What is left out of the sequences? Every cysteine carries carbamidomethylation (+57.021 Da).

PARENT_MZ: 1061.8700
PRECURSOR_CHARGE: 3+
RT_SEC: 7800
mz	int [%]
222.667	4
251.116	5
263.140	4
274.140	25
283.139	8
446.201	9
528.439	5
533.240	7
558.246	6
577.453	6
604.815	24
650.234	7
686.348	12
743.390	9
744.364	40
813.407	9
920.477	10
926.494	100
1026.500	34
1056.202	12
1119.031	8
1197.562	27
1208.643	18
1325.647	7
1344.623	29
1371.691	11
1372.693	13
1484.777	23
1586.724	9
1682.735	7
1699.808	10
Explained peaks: {"y6": 744.364, "y9": 1026.500, "y11": 1197.562, "y12": 1344.623, "y14": 1586.724, "y15": 1699.808, "b7": 813.407, "b8": 926.494, "b11": 1208.643, "b11^2+": 604.815, "b12": 1371.691, "b12^2+": 686.348, "b13": 1484.777, "b16^2+": 920.477, "prec-17^3+": 1056.202, "internal-PNA": 283.139, "internal-PNAY": 446.201, "b12 M+1": 1372.693}
Putative peptide: AEELRDVIPNAYILNQFGNPANPEAHYK 0.90
Modifications: none
Protein: Bifunctional L-3-cyanoalanine synthase/cysteine synthase (cysl-2, O45679)
Protein's organism: Caenorhabditis elegans
Precursor neutral mass: 3182.588 Da
Residues the ladder does not order: A1-V7, P9-A11, N15-Q16, G18-N19, P20-N22, P23-K28

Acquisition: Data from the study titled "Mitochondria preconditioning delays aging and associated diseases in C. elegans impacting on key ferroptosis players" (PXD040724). Sample organism: Caenorhabditis elegans. Experimental condition: material: whole worms; extract: tryptic digest of worm lysate. Protein cleavage by trypsin. Tandem mass spectra were obtained on Q Exactive.